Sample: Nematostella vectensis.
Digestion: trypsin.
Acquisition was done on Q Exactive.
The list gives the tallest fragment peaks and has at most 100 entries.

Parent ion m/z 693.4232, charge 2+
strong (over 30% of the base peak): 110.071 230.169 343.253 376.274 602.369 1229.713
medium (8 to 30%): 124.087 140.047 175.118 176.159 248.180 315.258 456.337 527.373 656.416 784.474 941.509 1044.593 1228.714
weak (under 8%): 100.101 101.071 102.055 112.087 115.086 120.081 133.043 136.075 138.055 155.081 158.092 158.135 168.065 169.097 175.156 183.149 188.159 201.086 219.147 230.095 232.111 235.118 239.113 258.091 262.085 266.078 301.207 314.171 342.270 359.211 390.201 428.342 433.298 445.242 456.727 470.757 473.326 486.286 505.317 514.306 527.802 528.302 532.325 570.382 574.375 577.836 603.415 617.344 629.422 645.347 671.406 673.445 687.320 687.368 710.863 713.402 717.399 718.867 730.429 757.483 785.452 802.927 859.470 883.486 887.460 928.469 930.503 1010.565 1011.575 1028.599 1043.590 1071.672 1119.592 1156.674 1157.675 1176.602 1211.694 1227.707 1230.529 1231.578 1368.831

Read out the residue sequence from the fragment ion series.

The precursor has m/z 693.4232 and charge 2+, which gives a neutral mass of 1384.832 Da.

y series, read from the C-terminus, beginning at water plus a proton (19.018):
y1 376.274: +357.256 = K(+229.16)
y2 505.317: +129.043 = E
y3 602.369: +97.052 = P
y4 730.429: +128.060 = Q
y5 859.470: +129.041 = E
y6 930.503: +71.033 = A
y7 1043.590: +113.087 = L/I
MH+ exceeds the last y ion by 342.25, corresponding to L/I with the terminal +229.16

b ladder, read from the N-terminal end, beginning with a proton (1.007):
b1 343.253: +342.246 = L/I with the terminal +229.16
b2 456.337: +113.084 = L/I
b3 527.373: +71.036 = A
b4 656.416: +129.043 = E
b5 784.474: +128.058 = Q
b7 1010.565: +226.091 = a gap that may be E + P (this step gives no order)
From the last b ion to the whole peptide (MH+ - H2O): 357.26 = K(+229.16)

Matched peptide: [TMT6plex]-ILAEQPEK[TMT6plex]. Calculated mass: 1384.833 Da. The masses do not tell L from I, so that choice is not read from the ladders.

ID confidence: 99%
Peak identities: 376.274 = y1, 505.317 = y2, 602.369 = y3, 730.429 = y4, 859.470 = y5, 930.503 = y6, 1043.590 = y7, 343.253 = b1, 456.337 = b2, 527.373 = b3, 656.416 = b4, 784.474 = b5, 1010.565 = b7, 713.402 = y4-NH3, 315.258 = a1, 428.342 = a2, 314.171 = internal-LAE, 101.071 = immonium Q, 102.055 = immonium E, 230.169 = intact tag